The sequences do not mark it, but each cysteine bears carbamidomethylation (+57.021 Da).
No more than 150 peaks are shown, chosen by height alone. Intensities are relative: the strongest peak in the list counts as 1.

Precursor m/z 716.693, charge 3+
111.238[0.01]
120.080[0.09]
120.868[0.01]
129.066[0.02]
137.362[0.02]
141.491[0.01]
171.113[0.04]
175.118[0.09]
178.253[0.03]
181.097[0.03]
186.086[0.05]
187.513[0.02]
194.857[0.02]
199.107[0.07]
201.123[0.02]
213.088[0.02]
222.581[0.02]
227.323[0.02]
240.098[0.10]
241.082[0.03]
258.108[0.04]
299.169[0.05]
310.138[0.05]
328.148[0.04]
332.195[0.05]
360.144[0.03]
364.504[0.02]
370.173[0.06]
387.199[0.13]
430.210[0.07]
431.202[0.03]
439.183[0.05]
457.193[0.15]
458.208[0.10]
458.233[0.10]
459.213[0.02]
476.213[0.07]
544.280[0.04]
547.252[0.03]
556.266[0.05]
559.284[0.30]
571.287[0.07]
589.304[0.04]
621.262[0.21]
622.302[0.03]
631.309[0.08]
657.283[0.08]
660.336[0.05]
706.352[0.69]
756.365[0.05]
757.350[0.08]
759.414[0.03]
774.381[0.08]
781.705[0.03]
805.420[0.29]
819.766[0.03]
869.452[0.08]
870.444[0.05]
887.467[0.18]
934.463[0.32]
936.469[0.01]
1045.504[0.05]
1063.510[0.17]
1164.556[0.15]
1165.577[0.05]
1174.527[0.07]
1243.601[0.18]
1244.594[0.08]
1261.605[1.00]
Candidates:
1. EQAFIANIPTEEVFTAPDR: 99%
Chemical formula: C96H146N24O32; Intensity explained: 83%; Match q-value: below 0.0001; Order not fixed by the main ion series: E1-Q2, A3-F4, P17-D18
Peak labels: 175.118: y1; 387.199: y3; 458.233: y4; 559.284: y5; 706.352: y6; 805.420: y7; 934.463: y8; 1063.510: y9; 1164.556: y10; 1261.605: y11; 631.309: y11^2; 258.108: b2; 476.213: b4; 589.304: b5; 660.336: b6; 774.381: b7; 887.467: b8; 370.173: y3-NH3; 1045.504: y9-H2O; 1243.601: y11-H2O; 622.302: y11-H2O^2; 240.098: b2-H2O; 241.082: b2-NH3; 458.208: b4-H2O; 571.287: b5-H2O; 756.365: b7-H2O; 757.350: b7-NH3; 869.452: b8-H2O; 870.444: b8-NH3; 171.113: int PT-CO; 181.097: int PT-H2O; 186.086: int AN; 199.107: int PT; 213.088: int PD; 299.169: int IAN; 310.138: int PTE-H2O; 328.148: int PTE; 332.195: int AFI; 457.193: int PTEE; 120.080: imm F; 459.213: b4-H2O+i

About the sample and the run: Species of origin: Staphylococcus aureus. Enzyme: trypsin. Spectra from Orbitrap Fusion Lumos.